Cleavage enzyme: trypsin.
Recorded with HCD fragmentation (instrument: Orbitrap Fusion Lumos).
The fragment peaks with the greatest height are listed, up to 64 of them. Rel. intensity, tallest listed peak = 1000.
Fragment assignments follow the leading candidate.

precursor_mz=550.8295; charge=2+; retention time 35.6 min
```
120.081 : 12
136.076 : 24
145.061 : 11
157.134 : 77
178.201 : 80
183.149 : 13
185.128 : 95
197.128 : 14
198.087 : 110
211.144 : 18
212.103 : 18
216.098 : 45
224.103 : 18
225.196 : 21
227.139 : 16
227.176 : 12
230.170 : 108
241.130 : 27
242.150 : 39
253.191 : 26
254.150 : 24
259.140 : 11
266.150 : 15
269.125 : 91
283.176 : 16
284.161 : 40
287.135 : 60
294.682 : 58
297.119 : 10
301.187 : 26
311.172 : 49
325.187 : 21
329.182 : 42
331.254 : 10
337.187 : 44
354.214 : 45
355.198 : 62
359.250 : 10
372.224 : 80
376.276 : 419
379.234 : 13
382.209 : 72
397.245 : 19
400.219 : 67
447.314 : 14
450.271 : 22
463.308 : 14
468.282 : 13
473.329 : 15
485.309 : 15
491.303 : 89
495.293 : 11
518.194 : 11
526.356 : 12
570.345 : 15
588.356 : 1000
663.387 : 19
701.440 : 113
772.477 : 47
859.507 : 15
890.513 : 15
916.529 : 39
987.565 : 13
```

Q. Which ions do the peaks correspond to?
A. 376.276 [y1 +K(+229.16)], 491.303 [y2 +D], 588.356 [y3 +P], 701.440 [y4 +L], 772.477 [y5 +A], 859.507 [y6 +S], 916.529 [y7 +G], 987.565 [y8 +A], 185.128 [b2 +LA], 242.150 [b3 +G], 329.182 [b4 +S], 400.219 [b5 +A], 359.250 [y1-NH3], 570.345 [y3-H2O], 311.172 [b4-H2O], 382.209 [b5-H2O], 495.293 [b6-H2O], 157.134 [a2], 301.187 [a4], 372.224 [a5], 145.061 [internal GS], 183.149 [internal LP-CO], 198.087 [internal AGS-H2O], 211.144 [internal LP], 216.098 [internal AGS], 287.135 [internal AGSA], 230.170 [intact tag]

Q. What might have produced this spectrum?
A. LAGSALPDK(+229.16)
Match confidence: 99%